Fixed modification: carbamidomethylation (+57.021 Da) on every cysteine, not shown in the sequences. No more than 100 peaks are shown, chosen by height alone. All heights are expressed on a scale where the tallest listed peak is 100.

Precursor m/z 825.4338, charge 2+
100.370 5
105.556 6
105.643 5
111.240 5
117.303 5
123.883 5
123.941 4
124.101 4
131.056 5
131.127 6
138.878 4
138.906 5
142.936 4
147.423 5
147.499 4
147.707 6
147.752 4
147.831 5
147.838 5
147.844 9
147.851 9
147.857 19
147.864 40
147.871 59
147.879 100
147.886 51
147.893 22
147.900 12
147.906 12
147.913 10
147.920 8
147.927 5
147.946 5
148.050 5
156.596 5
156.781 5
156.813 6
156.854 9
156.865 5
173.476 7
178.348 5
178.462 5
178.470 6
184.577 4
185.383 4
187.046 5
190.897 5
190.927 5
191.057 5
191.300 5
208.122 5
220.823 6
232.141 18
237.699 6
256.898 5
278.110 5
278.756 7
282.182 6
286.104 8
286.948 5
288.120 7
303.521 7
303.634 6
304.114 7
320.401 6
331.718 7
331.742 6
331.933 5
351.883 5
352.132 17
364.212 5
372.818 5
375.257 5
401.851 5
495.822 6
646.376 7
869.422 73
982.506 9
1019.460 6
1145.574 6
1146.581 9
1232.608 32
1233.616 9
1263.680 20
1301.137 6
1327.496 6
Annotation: 869.422 y8+, 982.506 y9+, 1263.680 y12+, 288.120 b3+
Ranking:
1) EGTVPALLPPCPSSPK, probability 0.90
Chemical formula: C73H120N18O23S; Precursor mass error: +2.2 ppm; Bond coverage: 4 of 15; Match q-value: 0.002; Organism: Nitratidesulfovibrio vulgaris; Neutral mass: 1648.853 Da; Order not fixed by the main ion series: E1-T3, P5-L7, P9-K16

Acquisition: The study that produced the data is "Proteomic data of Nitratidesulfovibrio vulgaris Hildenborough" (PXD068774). The origin of the sample is Nitratidesulfovibrio vulgaris str. Hildenborough. Conditions of this sample: strain: Hildenborough DSM 644; material: whole cell pellet; treatment: no sulfamethoxazole; dose: 0 µM; medium: hydrogen, acetate, sulfate; time: day 31, late stationary phase; extract: tryptic digest of crude extract. Proteolytic enzyme: trypsin. The fragmentation method was HCD, and the measurements were made on Orbitrap Fusion.